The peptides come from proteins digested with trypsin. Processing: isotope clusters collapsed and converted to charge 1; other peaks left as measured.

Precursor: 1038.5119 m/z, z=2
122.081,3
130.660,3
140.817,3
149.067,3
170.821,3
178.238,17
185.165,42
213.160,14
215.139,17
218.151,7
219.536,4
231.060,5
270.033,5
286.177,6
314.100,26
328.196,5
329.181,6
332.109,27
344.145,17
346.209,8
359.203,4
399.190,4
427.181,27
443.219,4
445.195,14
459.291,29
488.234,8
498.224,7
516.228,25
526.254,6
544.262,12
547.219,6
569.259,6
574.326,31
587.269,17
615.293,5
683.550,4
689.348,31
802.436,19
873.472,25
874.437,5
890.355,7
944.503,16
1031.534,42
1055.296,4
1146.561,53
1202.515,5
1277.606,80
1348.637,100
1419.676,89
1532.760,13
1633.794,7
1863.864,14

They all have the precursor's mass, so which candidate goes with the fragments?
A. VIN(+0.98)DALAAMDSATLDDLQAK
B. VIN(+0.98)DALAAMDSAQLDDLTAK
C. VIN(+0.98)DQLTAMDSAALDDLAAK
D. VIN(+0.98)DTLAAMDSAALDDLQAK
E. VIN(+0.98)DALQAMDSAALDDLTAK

VIN(+0.98)DTLAAMDSAALDDLQAK, labeled D. Number of matched b and y ions: 10 for A, 5 for B, 5 for C, 19 for D and 5 for E.

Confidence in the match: 98%
Ions assigned: y13 1348.637; y14 1419.676; y12 1277.606; y11 1146.561; y10 1031.534; a2 185.165; y6 689.348; y5 574.326; y4 459.291; internal-N(+0.98)DT 332.109; internal-N(+0.98)DT-H2O 314.100; y8 873.472; y7 802.436; internal-TL 215.139; internal-IN(+0.98)D 344.145; y9 944.503; internal-IN(+0.98)DT 445.195; b2 213.160; y18 1863.864; y15 1532.760; b5 544.262; y3 346.209; y16 1633.794; y2 218.151; b5-H2O 526.254; internal-TLA 286.177; y3-NH3 329.181; internal-N(+0.98)D 231.060; y3-H2O 328.196; b4 443.219